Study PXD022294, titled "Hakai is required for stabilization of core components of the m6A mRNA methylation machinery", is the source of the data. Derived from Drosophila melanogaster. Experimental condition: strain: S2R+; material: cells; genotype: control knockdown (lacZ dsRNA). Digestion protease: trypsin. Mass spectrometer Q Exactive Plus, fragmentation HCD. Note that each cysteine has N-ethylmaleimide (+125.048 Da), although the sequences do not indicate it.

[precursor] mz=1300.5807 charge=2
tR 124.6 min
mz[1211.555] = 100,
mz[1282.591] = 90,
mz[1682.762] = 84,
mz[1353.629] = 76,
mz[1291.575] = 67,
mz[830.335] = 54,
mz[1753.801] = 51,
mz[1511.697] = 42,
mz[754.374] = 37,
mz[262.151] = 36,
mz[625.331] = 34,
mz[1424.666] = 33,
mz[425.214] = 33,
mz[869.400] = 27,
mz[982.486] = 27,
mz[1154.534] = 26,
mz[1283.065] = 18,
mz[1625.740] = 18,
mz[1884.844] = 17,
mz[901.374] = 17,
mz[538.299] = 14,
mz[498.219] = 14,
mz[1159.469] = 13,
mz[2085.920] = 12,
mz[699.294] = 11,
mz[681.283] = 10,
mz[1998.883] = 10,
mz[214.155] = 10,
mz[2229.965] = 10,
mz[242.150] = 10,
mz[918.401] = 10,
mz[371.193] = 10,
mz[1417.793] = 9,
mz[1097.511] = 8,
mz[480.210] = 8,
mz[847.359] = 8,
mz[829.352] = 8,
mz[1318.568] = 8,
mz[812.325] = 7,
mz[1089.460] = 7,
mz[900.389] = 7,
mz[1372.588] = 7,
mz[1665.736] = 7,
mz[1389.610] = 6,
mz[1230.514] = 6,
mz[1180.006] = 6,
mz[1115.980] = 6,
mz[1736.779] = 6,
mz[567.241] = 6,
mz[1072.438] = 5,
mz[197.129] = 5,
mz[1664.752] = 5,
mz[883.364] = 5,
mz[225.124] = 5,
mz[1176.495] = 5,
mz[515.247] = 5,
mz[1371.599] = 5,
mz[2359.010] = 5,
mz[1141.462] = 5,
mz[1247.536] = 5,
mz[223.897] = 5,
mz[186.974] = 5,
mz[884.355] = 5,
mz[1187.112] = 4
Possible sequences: {"QLEGSSNMAGNSAAAGGDIDESLYSR": "99%"}
PTMs: none; Formula: C104H166N32O44S; Error: +0.5 ppm; Bond coverage: 22 of 25; Organism: Drosophila melanogaster; Residues whose order the peaks leave open: Q1-L2, G4-S5, S25-R26
Identified fragments: a2 214.155, b2-NH3 225.124, b2 242.150, y2 262.151, b3 371.193, y3 425.214, b5-NH3 498.219, b5 515.247, y4 538.299, y5 625.331, b7-NH3 699.294, y6 754.374, b8-H2O 829.352, b8-NH3 830.335, b8 847.359, y7 869.400, b9-H2O 900.389, b9-NH3 901.374, b9 918.401, y8 982.486, b11-NH3 1072.438, b11 1089.460, y9 1097.511, y10 1154.534, b12-NH3 1159.469, b12 1176.495, y24++ 1180.006, y11 1211.555, b13-NH3 1230.514, b13 1247.536, y12 1282.591, precursor-H2O++ 1291.575, b14 1318.568, y13 1353.629, b15-H2O 1371.599, b15-NH3 1372.588, b15 1389.610, y14 1424.666, y15 1511.697, y16 1625.740, y17-H2O 1664.752, y17-NH3 1665.736, y17 1682.762, y18-NH3 1736.779, y18 1753.801, y19 1884.844, y20 1998.883, y21 2085.920, y23 2229.965, y24 2359.010